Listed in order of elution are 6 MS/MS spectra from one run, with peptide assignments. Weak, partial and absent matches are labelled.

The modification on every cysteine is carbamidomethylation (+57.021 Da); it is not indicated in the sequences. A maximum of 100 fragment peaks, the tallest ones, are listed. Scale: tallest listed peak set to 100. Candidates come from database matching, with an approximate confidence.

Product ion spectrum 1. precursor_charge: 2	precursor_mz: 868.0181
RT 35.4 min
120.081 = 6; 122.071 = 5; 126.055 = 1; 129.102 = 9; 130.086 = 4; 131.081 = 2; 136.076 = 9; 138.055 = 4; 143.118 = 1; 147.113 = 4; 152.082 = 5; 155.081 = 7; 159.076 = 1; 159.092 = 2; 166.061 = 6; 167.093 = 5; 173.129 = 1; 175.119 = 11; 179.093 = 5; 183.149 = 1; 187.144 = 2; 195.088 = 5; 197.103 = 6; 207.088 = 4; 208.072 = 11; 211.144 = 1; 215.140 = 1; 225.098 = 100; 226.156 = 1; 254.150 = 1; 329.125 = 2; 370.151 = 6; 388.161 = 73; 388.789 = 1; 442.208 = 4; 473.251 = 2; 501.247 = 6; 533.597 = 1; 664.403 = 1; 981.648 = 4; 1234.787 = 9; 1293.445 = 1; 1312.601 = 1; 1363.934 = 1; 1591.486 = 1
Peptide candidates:
#1 SHYIPGVPLTVVVVVR [0.55]
#2 none of these [0.45]
Precursor neutral mass: 1734.022 Da
Annotated peaks: 136.08 imm Y | 155.08 int PG | 175.12 y1 | 183.15 int IP-CO | 187.14 int LT-CO | 197.10 a2 | 207.09 b2-H2O | 211.14 int IP | 215.14 int LT | 225.10 b2 | 254.15 int PGV | 370.15 b3-H2O | 388.16 b3 | 473.25 a4 | 501.25 b4 | 981.65 y9 | 1234.79 y12

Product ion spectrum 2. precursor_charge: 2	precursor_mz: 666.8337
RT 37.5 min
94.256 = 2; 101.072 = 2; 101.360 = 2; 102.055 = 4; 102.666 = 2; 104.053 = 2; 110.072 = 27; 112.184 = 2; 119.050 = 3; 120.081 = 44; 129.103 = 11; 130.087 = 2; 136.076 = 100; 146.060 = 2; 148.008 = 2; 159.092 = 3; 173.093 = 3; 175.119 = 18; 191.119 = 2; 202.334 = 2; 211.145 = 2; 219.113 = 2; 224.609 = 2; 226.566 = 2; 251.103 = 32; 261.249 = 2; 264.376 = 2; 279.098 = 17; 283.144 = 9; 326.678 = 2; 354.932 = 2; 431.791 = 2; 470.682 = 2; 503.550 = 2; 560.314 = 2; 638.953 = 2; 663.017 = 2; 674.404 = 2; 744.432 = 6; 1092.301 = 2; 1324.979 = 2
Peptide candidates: unidentified
Precursor neutral mass: 1331.653 Da

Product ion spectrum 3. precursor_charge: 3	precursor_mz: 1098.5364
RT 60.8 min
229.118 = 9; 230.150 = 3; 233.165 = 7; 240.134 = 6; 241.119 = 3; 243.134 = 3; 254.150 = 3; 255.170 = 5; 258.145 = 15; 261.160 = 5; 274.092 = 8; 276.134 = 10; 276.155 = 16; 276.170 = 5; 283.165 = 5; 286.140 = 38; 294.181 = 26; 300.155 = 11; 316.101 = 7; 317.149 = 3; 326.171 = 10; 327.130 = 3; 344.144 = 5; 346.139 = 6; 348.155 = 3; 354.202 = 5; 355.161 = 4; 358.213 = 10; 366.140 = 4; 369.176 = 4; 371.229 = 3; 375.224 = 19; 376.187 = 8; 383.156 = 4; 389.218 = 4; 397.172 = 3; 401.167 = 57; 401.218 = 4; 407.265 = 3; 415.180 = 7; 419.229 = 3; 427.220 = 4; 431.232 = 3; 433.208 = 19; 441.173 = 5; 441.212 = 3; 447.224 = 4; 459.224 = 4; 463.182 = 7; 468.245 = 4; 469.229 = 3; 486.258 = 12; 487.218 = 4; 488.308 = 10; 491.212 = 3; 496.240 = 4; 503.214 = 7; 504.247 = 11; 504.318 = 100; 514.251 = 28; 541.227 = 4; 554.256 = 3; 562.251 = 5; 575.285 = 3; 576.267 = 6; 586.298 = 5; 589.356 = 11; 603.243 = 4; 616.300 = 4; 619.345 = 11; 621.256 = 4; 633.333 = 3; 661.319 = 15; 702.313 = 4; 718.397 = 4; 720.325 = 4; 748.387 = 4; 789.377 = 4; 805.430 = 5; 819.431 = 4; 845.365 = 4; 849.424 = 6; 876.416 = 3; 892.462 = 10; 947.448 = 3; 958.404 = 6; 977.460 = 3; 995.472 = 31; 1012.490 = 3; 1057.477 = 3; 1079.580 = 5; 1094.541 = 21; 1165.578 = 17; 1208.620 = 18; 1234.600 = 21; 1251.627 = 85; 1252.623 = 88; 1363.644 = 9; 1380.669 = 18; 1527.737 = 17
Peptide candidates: none found
Precursor neutral mass: 3292.587 Da

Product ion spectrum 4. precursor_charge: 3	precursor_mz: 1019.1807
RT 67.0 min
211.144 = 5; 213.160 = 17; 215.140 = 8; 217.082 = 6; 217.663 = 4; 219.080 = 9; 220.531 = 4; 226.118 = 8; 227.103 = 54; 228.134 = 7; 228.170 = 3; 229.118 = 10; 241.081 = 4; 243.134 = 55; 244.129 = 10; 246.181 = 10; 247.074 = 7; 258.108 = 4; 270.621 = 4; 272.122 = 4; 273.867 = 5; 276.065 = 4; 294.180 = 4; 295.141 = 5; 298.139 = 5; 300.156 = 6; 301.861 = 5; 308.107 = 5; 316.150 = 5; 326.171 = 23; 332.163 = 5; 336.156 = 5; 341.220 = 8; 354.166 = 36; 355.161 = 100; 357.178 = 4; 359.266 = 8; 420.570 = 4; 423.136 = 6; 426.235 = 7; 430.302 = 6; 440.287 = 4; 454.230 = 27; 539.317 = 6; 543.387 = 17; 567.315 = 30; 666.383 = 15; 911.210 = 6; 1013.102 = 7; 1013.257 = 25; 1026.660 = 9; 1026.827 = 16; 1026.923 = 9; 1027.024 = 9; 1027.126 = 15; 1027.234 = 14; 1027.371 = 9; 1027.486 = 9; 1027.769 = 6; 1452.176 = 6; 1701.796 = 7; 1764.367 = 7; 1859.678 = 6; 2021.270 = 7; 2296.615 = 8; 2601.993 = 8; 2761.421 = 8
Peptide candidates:
#1 [Gln->pyro-Glu]-QELEPEQVLVFCDDKDVEAAVDLALVK [0.60]
#2 none of these [0.40]
Precursor neutral mass: 3054.520 Da
Annotated peaks: 228.17 y2-H2O | 241.08 b2 | 246.18 y2 | 326.17 a3 | 336.16 b3-H2O | 354.17 b3 | 359.27 y3 | 430.30 y4 | 543.39 y5

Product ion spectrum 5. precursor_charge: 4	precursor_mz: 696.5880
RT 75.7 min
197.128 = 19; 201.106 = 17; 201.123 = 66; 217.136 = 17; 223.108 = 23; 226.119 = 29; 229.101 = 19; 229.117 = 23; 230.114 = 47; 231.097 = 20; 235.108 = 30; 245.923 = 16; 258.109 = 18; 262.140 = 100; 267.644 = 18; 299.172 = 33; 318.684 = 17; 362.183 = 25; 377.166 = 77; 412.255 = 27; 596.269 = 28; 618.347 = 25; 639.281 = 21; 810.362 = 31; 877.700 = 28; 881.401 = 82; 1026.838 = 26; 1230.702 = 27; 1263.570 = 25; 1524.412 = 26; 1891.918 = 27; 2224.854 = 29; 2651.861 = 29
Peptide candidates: unassigned
Precursor neutral mass: 2782.323 Da

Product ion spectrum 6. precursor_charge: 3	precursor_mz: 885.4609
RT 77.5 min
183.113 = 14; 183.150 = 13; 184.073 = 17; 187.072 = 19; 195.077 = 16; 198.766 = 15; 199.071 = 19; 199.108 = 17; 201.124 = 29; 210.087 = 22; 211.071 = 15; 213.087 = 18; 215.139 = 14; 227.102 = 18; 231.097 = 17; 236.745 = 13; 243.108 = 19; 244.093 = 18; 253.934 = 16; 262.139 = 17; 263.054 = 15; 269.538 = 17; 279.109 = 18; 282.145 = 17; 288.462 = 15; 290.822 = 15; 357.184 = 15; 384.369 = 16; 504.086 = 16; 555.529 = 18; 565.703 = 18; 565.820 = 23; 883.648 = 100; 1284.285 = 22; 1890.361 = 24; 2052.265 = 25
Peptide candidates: no confident match
Precursor neutral mass: 2653.361 Da

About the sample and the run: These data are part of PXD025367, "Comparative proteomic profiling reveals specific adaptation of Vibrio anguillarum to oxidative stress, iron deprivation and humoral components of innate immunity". Cultures in LB with 2% salt (LBs20) at 25°C harvested at several OD600 values or grown in M9va with salmon serum; pellet and secretome separated, bead homogenization, TCA precipitation, trypsin digestion, nanoLC-MS/MS on Ultimate 3000 with Q Exactive. Conditions of this sample: organism: Vibrio anguillarum. Proteins were proteolysed with trypsin. Recorded with HCD fragmentation (instrument: Q Exactive).